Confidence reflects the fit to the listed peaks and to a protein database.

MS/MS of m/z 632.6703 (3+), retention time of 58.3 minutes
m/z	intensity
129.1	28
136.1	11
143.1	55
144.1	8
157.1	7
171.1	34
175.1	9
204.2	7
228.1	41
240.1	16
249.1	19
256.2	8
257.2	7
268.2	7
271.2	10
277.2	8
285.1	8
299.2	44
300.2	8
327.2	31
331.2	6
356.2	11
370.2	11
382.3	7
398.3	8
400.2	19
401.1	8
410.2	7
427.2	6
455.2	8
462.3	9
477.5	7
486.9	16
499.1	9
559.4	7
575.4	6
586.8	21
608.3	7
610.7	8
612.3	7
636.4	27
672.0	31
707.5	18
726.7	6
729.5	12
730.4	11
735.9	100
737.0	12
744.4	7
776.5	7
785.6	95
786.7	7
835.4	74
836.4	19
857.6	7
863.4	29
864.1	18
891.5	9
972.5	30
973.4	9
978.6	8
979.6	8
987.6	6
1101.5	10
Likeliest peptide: AVGVVGAAVAEHPYITGER, almost certain
Chemical formula: C84H134N24O26; Calculated mass: 1894.9901 Da; Precursor mass error: -0.5 ppm; Share of listed intensity explained: 67%; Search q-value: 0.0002; Order not shown by the fragments: A1-V2, P13-Y14, T16-E18
Fragment matches: 136.1 (imm Y); 143.1 (a2); 157.1 (y1-H2O); 171.1 (b2); 175.1 (y1); 228.1 (b3); 299.2 (a4); 327.2 (b4); 398.3 (b10 2+ or a5); 462.3 (y4); 486.9 (y8 2+); 575.4 (y5); 586.8 (y10 2+); 636.4 (y11 2+); 672.0 (y12 2+); 707.5 (y13 2+); 735.9 (y14 2+); 776.5 (y15-H2O 2+); 785.6 (y15 2+); 835.4 (y7); 836.4 (y7 iso1); 863.4 (y17 2+); 972.5 (y8); 973.4 (y8 iso1); 1101.5 (y9)

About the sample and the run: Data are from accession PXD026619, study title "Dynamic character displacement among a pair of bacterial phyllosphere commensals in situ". Species in the dataset: Rhizobium sp. Leaf68 and Sphingomonas sp. Leaf257. The protein sample was treated with trypsin for digestion. Fragmentation: HCD; instrument: Orbitrap Fusion. Expect fragment mass errors of up to 0.5 m/z.